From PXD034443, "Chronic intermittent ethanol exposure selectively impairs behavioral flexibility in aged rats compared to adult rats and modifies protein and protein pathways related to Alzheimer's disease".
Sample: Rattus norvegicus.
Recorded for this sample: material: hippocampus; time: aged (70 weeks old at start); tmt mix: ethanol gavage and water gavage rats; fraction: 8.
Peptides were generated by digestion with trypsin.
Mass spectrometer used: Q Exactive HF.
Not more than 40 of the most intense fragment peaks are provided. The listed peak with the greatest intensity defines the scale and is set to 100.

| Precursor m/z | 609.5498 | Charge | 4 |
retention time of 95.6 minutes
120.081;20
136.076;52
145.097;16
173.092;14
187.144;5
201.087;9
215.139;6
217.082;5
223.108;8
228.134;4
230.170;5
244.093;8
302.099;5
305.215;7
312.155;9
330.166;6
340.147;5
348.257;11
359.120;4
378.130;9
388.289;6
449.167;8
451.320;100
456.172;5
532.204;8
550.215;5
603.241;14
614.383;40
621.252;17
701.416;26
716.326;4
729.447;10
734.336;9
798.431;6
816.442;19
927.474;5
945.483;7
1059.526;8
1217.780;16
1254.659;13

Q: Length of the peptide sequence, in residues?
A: Peptide length = 19 residues.

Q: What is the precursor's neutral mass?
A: It comes to 2434.170 Da, via (m/z − 1.00728) × 4.

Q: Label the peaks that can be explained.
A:
451.320 → y(1) +K[TMTpro]
614.383 → y(2) +Y
701.416 → y(3) +S
816.442 → y(4) +D
945.483 → y(5) +E
1059.526 → y(6) +N
173.092 → b(2) +TA
550.215 → b(5) +FDD
621.252 → b(6) +A
734.336 → b(7) +I
798.431 → y(4)-H2O
927.474 → y(5)-H2O
532.204 → b(5)-H2O
603.241 → b(6)-H2O
716.326 → b(7)-H2O
145.097 → a(2)
187.144 → internal-TL-CO
201.087 → internal-AE
215.139 → internal-TL
217.082 → internal-DT
228.134 → internal-LN
244.093 → internal-NE
302.099 → internal-DDA
312.155 → internal-LDT-H2O
330.166 → internal-LDT
359.120 → internal-NED
378.130 → internal-FDD
449.167 → internal-AFDD
120.081 → immonium F
136.076 → immonium Y
305.215 → tag ion

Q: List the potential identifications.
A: TAFDDAIAELDTLNEDSYK[TMTpro] (very high)

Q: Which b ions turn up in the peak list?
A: b2, b5, b6 and b7.

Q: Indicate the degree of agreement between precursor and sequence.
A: From the calculated m/z, 609.5501, an error of -0.5 ppm follows.

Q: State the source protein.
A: 14-3-3 protein gamma (Ywhag, P61983), residues 199 to 217.